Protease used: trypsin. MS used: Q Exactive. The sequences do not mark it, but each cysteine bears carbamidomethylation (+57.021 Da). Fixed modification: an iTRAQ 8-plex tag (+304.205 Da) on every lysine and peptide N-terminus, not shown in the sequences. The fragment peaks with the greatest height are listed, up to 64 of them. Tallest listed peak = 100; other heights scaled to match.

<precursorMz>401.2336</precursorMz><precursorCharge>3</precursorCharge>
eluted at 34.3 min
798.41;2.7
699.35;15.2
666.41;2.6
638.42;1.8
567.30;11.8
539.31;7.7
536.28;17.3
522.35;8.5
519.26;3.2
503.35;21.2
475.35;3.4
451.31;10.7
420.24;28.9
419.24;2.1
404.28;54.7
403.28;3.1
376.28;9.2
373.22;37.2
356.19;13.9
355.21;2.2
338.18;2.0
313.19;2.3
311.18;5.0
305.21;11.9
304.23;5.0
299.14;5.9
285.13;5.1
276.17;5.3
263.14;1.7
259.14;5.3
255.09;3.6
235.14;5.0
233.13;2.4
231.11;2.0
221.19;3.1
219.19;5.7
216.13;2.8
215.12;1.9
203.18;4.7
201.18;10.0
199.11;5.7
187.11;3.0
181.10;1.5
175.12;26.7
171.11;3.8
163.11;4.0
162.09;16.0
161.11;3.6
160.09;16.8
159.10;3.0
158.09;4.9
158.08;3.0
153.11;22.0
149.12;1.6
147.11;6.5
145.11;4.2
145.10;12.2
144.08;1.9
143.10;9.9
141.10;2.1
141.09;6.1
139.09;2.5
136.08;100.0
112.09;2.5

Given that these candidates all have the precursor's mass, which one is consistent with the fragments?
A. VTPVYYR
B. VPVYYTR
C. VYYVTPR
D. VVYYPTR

Answer: D

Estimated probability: 0.99
Fragment ions:
immonium R-NH3: 112.09
immonium Y: 136.08
y1-NH3: 158.09
int. PT-CO: 171.11
y1: 175.12
int. PT-H2O: 181.10
y3(2+): 187.11
int. PT: 199.11
int. VY-CO: 235.14
y2-NH3: 259.14
int. VY: 263.14
y2: 276.17
y3-H2O: 355.21
y3-NH3: 356.19
y3: 373.22
a1: 376.28
b1: 404.28
a2: 475.35
b2: 503.35
y4-NH3: 519.26
y4: 536.28
a3: 638.42
b3: 666.41
y5: 699.35
y6: 798.41